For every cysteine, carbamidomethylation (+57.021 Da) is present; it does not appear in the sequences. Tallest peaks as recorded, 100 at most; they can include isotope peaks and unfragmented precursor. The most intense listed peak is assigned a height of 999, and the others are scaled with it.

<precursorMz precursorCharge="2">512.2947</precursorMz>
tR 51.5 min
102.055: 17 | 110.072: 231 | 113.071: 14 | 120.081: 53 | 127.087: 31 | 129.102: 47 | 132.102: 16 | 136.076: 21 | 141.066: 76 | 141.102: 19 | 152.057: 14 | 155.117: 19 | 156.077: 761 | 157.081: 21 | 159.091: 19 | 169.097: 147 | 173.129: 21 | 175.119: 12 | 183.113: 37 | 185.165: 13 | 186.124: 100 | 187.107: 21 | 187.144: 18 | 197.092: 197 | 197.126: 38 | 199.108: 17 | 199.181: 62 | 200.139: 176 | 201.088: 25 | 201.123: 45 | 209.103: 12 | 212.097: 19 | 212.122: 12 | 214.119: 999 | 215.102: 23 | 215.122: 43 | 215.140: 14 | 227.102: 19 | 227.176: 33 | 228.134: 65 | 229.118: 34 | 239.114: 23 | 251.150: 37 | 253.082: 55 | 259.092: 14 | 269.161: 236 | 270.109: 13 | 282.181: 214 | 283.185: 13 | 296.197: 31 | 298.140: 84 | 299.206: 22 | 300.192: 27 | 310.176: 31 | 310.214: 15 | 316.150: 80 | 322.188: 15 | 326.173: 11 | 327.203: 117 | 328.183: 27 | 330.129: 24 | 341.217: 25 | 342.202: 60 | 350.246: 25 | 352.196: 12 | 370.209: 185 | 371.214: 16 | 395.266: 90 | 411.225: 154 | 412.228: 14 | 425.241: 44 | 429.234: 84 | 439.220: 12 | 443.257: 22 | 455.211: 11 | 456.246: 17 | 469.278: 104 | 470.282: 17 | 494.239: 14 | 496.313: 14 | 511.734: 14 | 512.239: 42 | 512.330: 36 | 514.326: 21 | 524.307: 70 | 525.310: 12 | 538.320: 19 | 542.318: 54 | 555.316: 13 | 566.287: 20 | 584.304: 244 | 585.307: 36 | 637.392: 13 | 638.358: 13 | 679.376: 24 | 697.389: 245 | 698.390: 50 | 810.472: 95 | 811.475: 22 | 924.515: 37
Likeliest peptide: VNILDVTLH, 99%
Mods: none; Precursor mass error: -1.2 ppm; Intensity explained: 72%; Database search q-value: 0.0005; Taxon: Saccharomyces cerevisiae; Order not shown by the fragments: none
Ions assigned: imm. H (110.072), y_1+ (156.077), y_1+ isotope (157.081), int. VT-CO (173.129), int. VT-H2O (183.113), a_2+ (186.124), int. DV-CO (187.107), int. TL-CO (187.144), b_2-NH3+ (197.092), int. IL-CO (199.181), int. NI-CO (200.139), int. VT (201.123), b_2+ (214.119), int. DV (215.102), b_2+ isotope (215.122), int. TL (215.140), int. IL (227.176), int. NI (228.134), int. LD (229.118), y_2-H2O+ (251.150), y_2+ (269.161), int. DVT-H2O (298.140), a_3+ (299.206), b_3-NH3+ (310.176), int. DVT (316.150), b_3+ (327.203), int. NIL (341.217), int. ILD (342.202), y_3-H2O+ (352.196), y_3+ (370.209), y_3+ isotope (371.214), int. LDVT (429.234), int. NILD (456.246), y_4+ (469.278), y_4+ isotope (470.282), b_5+ (555.316), y_5+ (584.304), y_5+ isotope (585.307), y_6-H2O+ (679.376), y_6+ (697.389), y_6+ isotope (698.390), y_7+ (810.472), y_7+ isotope (811.475), y_8+ (924.515)

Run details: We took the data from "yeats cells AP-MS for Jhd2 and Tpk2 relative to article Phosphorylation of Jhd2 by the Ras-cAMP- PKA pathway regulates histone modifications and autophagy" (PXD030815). The biological material was derived from Saccharomyces cerevisiae. Experimental condition: material: affinity-purified protein complexes from cell lysate; medium: YPD rich medium; time: grown to OD600 1.0; extract: anti-FLAG or IgG bead affinity purification, on-bead trypsin digest. Peptides were produced with trypsin as the protease. Spectra were acquired by HCD fragmentation; the instrument was Q Exactive HF.